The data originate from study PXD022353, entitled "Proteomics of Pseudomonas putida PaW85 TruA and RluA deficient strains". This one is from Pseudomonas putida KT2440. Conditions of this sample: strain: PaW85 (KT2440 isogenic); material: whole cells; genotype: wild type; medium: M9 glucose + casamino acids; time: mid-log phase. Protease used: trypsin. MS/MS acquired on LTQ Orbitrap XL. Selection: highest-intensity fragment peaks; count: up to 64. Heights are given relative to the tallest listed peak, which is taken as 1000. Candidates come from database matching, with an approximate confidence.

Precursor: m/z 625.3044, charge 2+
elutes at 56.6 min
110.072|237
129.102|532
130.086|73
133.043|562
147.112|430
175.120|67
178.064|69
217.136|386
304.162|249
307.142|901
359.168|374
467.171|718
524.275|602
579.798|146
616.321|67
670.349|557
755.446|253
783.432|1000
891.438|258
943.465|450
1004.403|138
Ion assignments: y1 +K 147.112; y2 +C(+57.02) 307.142; y3 +C(+57.02) 467.171; y7 891.438; y8++ +R 524.275; b3 +SDR 359.168; b6 +PTL 670.349; b7 +I 783.432; b8 +C(+57.02) 943.465; y1-H2O 129.102; y1-NH3 130.086; immonium C(cam) 133.043
Call: SDRPTLIC(+57.02)C(+57.02)K 0.99
PTMs: carbamidomethylation on C8 and carbamidomethylation on C9 | Molecular formula: C50H88N16O17S2 | Precursor mass error: -1.0 ppm | Intensity explained: 80% | Backbone bonds with an ion: 6 of 9 | Species: Pseudomonas putida